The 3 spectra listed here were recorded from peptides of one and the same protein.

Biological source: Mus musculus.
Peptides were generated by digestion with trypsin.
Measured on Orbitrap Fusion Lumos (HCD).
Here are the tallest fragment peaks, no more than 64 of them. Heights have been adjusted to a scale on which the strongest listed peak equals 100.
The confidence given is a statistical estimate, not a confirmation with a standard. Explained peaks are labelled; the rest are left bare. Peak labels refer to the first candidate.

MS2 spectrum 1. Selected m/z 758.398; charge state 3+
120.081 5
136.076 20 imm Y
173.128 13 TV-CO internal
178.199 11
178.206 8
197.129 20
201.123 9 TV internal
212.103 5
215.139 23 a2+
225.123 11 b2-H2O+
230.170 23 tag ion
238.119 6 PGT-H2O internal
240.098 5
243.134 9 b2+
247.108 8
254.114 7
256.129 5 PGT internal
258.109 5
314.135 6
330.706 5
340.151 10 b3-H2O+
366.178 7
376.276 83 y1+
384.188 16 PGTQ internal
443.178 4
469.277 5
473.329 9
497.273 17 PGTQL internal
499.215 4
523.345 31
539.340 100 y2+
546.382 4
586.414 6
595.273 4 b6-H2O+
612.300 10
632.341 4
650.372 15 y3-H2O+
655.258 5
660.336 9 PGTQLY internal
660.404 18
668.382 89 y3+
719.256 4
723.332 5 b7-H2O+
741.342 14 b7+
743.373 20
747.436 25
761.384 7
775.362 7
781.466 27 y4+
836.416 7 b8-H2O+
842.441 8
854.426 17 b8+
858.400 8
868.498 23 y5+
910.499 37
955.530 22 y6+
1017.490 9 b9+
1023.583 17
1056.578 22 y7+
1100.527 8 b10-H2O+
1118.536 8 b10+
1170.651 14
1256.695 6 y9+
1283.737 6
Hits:
#1 EIDPGTQLYTVTSSLEYK[+229.1629] (high)

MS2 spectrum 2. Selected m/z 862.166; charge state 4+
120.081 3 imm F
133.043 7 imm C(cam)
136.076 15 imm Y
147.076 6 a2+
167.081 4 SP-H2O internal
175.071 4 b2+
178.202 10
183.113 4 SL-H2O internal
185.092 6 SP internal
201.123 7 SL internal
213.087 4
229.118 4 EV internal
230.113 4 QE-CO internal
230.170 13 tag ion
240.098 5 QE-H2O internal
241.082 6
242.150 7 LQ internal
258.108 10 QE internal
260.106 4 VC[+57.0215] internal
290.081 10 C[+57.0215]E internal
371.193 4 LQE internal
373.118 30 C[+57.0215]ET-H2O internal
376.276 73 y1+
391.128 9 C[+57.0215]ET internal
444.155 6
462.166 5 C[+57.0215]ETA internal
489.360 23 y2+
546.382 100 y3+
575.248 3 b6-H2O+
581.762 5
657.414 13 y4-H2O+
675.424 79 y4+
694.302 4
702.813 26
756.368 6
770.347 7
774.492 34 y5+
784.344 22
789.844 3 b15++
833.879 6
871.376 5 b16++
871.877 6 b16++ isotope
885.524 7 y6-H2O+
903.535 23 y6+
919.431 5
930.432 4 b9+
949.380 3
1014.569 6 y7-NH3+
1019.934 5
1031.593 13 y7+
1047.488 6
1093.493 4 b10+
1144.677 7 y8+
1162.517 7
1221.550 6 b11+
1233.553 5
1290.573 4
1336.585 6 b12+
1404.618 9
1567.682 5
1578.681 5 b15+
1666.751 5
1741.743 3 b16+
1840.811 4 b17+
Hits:
#1 SSPSFSSLHYQDAGNYVC[+57.0215]ETALQEVEGLK[+229.1629] (high)

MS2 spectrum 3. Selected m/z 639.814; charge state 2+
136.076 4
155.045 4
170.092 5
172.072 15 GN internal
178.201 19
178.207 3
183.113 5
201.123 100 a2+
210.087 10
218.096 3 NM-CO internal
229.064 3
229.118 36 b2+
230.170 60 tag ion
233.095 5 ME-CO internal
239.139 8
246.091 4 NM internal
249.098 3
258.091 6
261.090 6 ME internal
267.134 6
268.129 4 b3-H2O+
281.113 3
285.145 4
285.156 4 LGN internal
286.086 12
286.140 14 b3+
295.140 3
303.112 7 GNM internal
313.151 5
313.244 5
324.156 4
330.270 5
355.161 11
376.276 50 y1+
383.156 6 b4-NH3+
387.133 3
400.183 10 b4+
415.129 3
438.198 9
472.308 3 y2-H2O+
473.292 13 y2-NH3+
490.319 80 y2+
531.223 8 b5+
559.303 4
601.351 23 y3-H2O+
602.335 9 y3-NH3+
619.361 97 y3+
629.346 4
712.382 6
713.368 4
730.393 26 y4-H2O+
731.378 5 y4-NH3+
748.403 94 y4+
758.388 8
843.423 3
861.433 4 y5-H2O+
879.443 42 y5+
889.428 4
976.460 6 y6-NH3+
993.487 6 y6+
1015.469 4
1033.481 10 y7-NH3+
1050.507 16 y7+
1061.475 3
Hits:
#1 DLGNMEENK[+229.1629] (high)

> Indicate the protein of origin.
CD166 antigen (Alcam, Q61490).

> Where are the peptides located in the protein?
EIDPGTQLYTVTSSLEYK (191-208), SSPSFSSLHYQDAGNYVCETALQEVEGLK (375-403), DLGNMEENK (564-572).

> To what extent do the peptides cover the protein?
In residues: 56 of 583, or 10%.